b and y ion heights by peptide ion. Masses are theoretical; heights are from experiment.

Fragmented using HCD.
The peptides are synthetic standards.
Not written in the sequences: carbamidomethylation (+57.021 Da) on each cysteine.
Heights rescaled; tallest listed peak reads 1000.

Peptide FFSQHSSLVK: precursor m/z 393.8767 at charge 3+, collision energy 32
147.113 : 1000 y1+
246.181 : 380 y2+
295.144 : 90 b2+
335.698 : 310 y6++
359.265 : 60 y3+
399.727 : 30 y7++
443.243 : 590 y8++
446.297 : 180 y4+
516.777 : 250 y9++
533.329 : 590 y5+
670.388 : 790 y6+
734.326 : 30 b6+
798.447 : 90 y7+
821.358 : 30 b7+
885.479 : 130 y8+

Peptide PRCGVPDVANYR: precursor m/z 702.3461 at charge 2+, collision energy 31
175.119 : 250 y1+
254.161 : 230 b2+
338.182 : 60 y2+
391.684 : 40 b7++
414.192 : 20 b3+
441.219 : 50 b8++
452.225 : 20 y3+
471.213 : 20 b4+
476.737 : 40 b9++
523.262 : 40 y4+
533.759 : 50 b10++
570.282 : 180 b5+
615.290 : 30 b11++
622.331 : 1000 y5+
653.820 : 60 y11++
667.334 : 10 b6+
737.358 : 30 y6+
782.361 : 860 b7+
834.410 : 420 y7+
881.430 : 60 b8+
933.479 : 30 y8+
952.467 : 70 b9+
990.500 : 70 y9+
1066.510 : 100 b10+
1150.531 : 240 y10+
1229.573 : 70 b11+

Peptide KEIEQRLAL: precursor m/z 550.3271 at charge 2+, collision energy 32
132.102 : 40 y1+
203.139 : 40 y2+
258.145 : 100 b2+
371.229 : 80 b3+
392.719 : 70 b6++
449.261 : 40 b7++
472.324 : 60 y4+
484.780 : 160 b8++
500.271 : 30 b4+
600.383 : 280 y5+
729.425 : 470 y6+
842.509 : 1000 y7+
971.552 : 910 y8+

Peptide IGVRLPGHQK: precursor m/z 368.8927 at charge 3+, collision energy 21
147.113 : 150 y1+
171.113 : 10 b2+
275.171 : 220 y2+
412.230 : 270 y3+
418.248 : 10 y7++
467.783 : 100 y8++
469.252 : 290 y4+
496.293 : 1000 y9++
539.366 : 180 b5+
566.305 : 20 y5+
636.419 : 90 b6+

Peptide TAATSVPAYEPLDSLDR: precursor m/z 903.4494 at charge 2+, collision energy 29
173.092 : 50 b2+
175.119 : 30 y1+
244.129 : 50 b3+
345.177 : 30 b4+
432.209 : 20 b5+
490.262 : 80 y4+
531.277 : 30 b6+
638.314 : 60 y11++
815.426 : 110 y7+
944.468 : 40 y8+
1107.532 : 40 y9+
1178.569 : 20 y10+
1275.622 : 1000 y11+
1374.690 : 40 y12+
1461.722 : 40 y13+
1562.770 : 20 y14+

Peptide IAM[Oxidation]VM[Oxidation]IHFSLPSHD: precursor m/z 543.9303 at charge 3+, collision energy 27
134.045 : 270 y1+
185.128 : 730 b2+
271.104 : 120 y2+
332.164 : 80 b3+
414.709 : 40 b7++
431.232 : 210 b4+
455.188 : 330 y4+
488.243 : 50 b8++
526.762 : 30 y9++
568.273 : 70 y5+
578.268 : 30 b5+
600.279 : 110 y10++
649.814 : 410 y11++
655.305 : 100 y6+
723.331 : 780 y12++
758.850 : 1000 y13++
802.373 : 100 y7+
939.432 : 70 y8+
1062.511 : 50 b9+